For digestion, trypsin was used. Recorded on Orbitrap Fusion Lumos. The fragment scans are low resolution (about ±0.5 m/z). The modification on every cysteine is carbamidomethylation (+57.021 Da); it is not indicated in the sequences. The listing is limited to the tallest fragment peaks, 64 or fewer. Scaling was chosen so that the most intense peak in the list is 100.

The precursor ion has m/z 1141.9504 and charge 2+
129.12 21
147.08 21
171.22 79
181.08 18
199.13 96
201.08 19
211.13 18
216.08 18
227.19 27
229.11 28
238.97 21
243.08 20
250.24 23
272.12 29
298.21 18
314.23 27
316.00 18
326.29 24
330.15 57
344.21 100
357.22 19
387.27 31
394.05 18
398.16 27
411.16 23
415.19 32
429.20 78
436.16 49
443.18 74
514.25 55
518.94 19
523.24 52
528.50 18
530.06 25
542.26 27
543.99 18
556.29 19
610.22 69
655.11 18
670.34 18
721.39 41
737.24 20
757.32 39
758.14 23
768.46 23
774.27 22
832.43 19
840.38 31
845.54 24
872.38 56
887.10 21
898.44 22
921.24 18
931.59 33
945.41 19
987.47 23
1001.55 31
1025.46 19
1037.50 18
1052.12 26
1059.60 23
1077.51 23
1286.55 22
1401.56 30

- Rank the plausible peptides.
  VVDDLIEDS[Phospho]DDDDFSSDSSK [0.99]

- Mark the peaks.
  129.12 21 y1-H2O
147.08 21 y1
171.22 79 a2
181.08 18 b2-H2O
199.13 96 b2
201.08 19 unassigned
211.13 18 unassigned
216.08 18 y2-H2O
227.19 27 unassigned
229.11 28 unassigned
238.97 21 unassigned
243.08 20 unassigned
250.24 23 unassigned
272.12 29 unassigned
298.21 18 unassigned
314.23 27 b3
316.00 18 unassigned
326.29 24 unassigned
330.15 57 unassigned
344.21 100 unassigned
357.22 19 unassigned
387.27 31 unassigned
394.05 18 unassigned
398.16 27 unassigned
411.16 23 b4-H2O
415.19 32 unassigned
429.20 78 b4
436.16 49 y4
443.18 74 unassigned
514.25 55 a5
518.94 19 unassigned
523.24 52 y5
528.50 18 unassigned
530.06 25 unassigned
542.26 27 b5
543.99 18 unassigned
556.29 19 unassigned
610.22 69 y6
655.11 18 unassigned
670.34 18 unassigned
721.39 41 unassigned
737.24 20 unassigned
757.32 39 y7
758.14 23 y7 M+1
768.46 23 unassigned
774.27 22 unassigned
832.43 19 unassigned
840.38 31 unassigned
845.54 24 unassigned
872.38 56 y8
887.10 21 unassigned
898.44 22 unassigned
921.24 18 unassigned
931.59 33 unassigned
945.41 19 unassigned
987.47 23 y9
1001.55 31 unassigned
1025.46 19 unassigned
1037.50 18 unassigned
1052.12 26 unassigned
1059.60 23 unassigned
1077.51 23 unassigned
1286.55 22 y12-H3PO4
1401.56 30 y13-H3PO4

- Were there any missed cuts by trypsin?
  There are none.

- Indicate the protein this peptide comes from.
  Fe-S cluster assembly protein DRE2 (DRE2, P36152), residues 198 to 217.

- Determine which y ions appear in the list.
  y1, y4, y5, y6, y7, y8 and y9.